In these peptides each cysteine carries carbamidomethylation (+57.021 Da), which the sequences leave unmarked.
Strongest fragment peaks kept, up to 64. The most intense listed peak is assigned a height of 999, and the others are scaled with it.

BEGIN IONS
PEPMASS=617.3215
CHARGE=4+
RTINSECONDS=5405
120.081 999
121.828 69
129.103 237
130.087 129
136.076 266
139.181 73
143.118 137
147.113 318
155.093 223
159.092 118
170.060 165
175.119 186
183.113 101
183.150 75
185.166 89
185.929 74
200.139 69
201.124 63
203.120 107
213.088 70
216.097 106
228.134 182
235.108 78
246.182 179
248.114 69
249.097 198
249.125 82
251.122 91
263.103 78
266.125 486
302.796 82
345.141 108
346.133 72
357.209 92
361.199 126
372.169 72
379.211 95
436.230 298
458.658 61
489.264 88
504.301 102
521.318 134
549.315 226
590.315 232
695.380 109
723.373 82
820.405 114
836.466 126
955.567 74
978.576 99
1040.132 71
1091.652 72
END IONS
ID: HQIGLPGSDRPIIFDTETNEVK (90%)
Elemental formula: C108H172N30O36
Cleavages seen: 9 of 21
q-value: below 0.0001
Protein match: Phage protein (PMI3474, B4F2P1)
Protein's organism: Proteus mirabilis
Order not fixed by the main ion series: H1-Q2, P6-D15, T16-E17, N19-E20
Fragment annotation: {"Imm-F": 120.081, "b2": 266.125, "y1": 147.113, "b4": 436.230, "y1-18": 129.103, "y5": 590.315, "b5": 549.315, "b2-17": 249.097, "y2": 246.182, "a5": 521.318, "y1-17": 130.087, "b3-18": 361.199, "y7": 820.405, "int(ETN)": 345.141, "int(TN)": 216.097, "b3": 379.211, "y4": 489.264, "int(FD)": 263.103, "int(FD-28)": 235.108, "b2-18": 248.114}

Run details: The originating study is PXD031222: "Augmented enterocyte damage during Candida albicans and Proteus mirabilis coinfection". Species listed for the study: Candida albicans and Proteus mirabilis HI4320. The sample: strain: HI4320; medium: KBM cell culture medium; treatment: none (unconditioned medium); time: 5 h. Protein cleavage by trypsin. Acquired on Q Exactive HF.